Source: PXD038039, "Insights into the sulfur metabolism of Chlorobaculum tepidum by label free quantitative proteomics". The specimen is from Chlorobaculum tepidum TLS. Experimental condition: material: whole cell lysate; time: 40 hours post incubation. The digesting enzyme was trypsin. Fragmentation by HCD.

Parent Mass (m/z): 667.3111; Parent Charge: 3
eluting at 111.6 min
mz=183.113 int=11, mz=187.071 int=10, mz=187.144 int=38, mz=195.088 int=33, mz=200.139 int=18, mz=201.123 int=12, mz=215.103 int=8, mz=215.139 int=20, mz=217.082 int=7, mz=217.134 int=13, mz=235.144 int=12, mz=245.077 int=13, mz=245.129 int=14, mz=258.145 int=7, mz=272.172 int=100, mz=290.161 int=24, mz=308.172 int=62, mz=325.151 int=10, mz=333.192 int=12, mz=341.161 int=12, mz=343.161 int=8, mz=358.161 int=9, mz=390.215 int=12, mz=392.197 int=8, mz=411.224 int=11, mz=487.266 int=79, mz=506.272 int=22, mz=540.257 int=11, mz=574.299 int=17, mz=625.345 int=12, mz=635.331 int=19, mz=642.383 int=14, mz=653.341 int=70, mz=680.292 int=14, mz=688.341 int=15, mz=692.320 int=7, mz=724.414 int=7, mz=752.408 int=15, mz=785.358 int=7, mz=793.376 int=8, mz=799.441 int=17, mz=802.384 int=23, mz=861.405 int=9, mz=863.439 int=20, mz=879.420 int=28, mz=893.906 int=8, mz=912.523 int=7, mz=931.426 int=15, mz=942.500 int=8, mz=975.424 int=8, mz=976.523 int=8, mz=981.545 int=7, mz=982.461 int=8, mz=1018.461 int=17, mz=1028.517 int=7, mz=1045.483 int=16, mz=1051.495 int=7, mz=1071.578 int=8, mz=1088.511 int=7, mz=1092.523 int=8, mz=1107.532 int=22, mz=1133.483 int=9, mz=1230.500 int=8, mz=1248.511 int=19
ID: HGIPTFVDDSENNSPGWK, 99%
PTMs: none | Theoretical neutral mass: 1998.9072 Da | Residues the ladder does not order: H1-G2, P4-T5, W17-K18
Peaks accounted for:
mz=183.113 int=11 [n/a], mz=187.071 int=10 [n/a], mz=187.144 int=38 [n/a], mz=195.088 int=33 [b2+], mz=200.139 int=18 [n/a], mz=201.123 int=12 [n/a], mz=215.103 int=8 [int. VD], mz=215.139 int=20 [n/a], mz=217.082 int=7 [int. SE], mz=217.134 int=13 [n/a], mz=235.144 int=12 [n/a], mz=245.077 int=13 [n/a], mz=245.129 int=14 [n/a], mz=258.145 int=7 [n/a], mz=272.172 int=100 [n/a], mz=290.161 int=24 [b3-H2O+], mz=308.172 int=62 [b3+], mz=325.151 int=10 [n/a], mz=333.192 int=12 [y2+], mz=341.161 int=12 [int. PGW], mz=343.161 int=8 [n/a], mz=358.161 int=9 [n/a], mz=390.215 int=12 [y3+], mz=392.197 int=8 [n/a], mz=411.224 int=11 [n/a], mz=487.266 int=79 [y4+], mz=506.272 int=22 [b5+], mz=540.257 int=11 [n/a], mz=574.299 int=17 [y5+], mz=625.345 int=12 [a6+], mz=635.331 int=19 [b6-H2O+], mz=642.383 int=14 [n/a], mz=653.341 int=70 [b6+], mz=680.292 int=14 [n/a], mz=688.341 int=15 [y6+], mz=692.320 int=7 [n/a], mz=724.414 int=7 [a7+], mz=752.408 int=15 [b7+], mz=785.358 int=7 [y7-NH3+], mz=793.376 int=8 [n/a], mz=799.441 int=17 [n/a], mz=802.384 int=23 [y7+], mz=861.405 int=9 [n/a], mz=863.439 int=20 [n/a], mz=879.420 int=28 [n/a], mz=893.906 int=8 [n/a], mz=912.523 int=7 [n/a], mz=931.426 int=15 [y8+], mz=942.500 int=8 [n/a], mz=975.424 int=8 [n/a], mz=976.523 int=8 [n/a], mz=981.545 int=7 [n/a], mz=982.461 int=8 [b9+], mz=1018.461 int=17 [y9+], mz=1028.517 int=7 [n/a], mz=1045.483 int=16 [n/a], mz=1051.495 int=7 [n/a], mz=1071.578 int=8 [n/a], mz=1088.511 int=7 [n/a], mz=1092.523 int=8 [n/a], mz=1107.532 int=22 [n/a], mz=1133.483 int=9 [y10+], mz=1230.500 int=8 [y11-H2O+], mz=1248.511 int=19 [y11+]